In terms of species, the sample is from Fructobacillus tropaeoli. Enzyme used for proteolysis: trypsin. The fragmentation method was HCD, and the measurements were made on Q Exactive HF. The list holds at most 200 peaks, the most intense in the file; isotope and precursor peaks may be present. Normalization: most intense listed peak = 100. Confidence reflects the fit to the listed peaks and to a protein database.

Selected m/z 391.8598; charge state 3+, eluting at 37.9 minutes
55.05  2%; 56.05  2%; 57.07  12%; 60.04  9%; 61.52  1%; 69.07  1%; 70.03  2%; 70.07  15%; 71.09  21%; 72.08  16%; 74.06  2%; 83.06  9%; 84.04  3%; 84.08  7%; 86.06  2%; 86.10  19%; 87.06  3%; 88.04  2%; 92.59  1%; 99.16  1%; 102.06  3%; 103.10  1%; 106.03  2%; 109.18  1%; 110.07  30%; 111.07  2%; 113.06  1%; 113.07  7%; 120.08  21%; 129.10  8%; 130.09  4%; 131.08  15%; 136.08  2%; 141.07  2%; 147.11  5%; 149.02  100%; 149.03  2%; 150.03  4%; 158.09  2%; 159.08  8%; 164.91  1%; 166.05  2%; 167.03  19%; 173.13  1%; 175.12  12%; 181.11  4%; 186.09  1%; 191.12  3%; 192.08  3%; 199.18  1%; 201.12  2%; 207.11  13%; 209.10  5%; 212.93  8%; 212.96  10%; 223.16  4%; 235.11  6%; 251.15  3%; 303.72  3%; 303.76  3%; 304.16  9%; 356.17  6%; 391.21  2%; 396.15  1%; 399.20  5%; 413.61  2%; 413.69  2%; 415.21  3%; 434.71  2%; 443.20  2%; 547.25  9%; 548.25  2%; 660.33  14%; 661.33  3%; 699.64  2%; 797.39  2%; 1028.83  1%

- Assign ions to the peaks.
  imm(S) at 60.04; imm(E-H2O) at 84.04; imm(L/I) at 86.10; imm(N) at 87.06; imm(E) at 102.06; imm(H) at 110.07; imm(H) iso1 at 111.07; imm(F) at 120.08; a2+ at 131.08; b2-H2O+ at 141.07; y1-NH3+ at 158.09; b2+ at 159.08; y1+ at 175.12; y2+ at 304.16; int(FAH) at 356.17; y6++ at 399.20; y7++ at 434.71; int(SFAH) at 443.20; y4+ at 547.25; y4+ iso1 at 548.25; y5+ at 660.33; y5+ iso1 at 661.33; y6+ at 797.39

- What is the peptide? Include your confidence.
  ASFAHLNEER (prob. 0.99)